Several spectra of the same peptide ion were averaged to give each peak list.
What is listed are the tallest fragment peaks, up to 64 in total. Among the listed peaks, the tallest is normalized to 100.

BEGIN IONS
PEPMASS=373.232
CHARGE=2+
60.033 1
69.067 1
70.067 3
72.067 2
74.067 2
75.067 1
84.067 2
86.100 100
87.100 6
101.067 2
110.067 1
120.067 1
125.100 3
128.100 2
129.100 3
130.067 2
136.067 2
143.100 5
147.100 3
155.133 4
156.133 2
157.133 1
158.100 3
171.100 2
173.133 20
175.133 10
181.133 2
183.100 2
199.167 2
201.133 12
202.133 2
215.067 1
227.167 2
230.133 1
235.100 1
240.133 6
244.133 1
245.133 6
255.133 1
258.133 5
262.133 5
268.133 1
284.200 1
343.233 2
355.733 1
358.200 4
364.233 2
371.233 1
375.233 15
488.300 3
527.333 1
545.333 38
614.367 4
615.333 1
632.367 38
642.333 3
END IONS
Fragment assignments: 375.233 -> y3 +LSR, 488.300 -> y4 +I, 545.333 -> y5 +G, 632.367 -> y6 +S, 371.233 -> b4, 244.133 -> y2-H2O, 358.200 -> y3-NH3, 527.333 -> y5-H2O, 614.367 -> y6-H2O, 615.333 -> y6-NH3, 240.133 -> b3-H2O, 173.133 -> a2, 343.233 -> a4, 364.233 -> precursor-H2O(2+)
Candidate sequences:
1) LSGILSR (98%)
Mods: none | Explained intensity: 39%

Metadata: The analysed material came from Rattus norvegicus. These are CID spectra.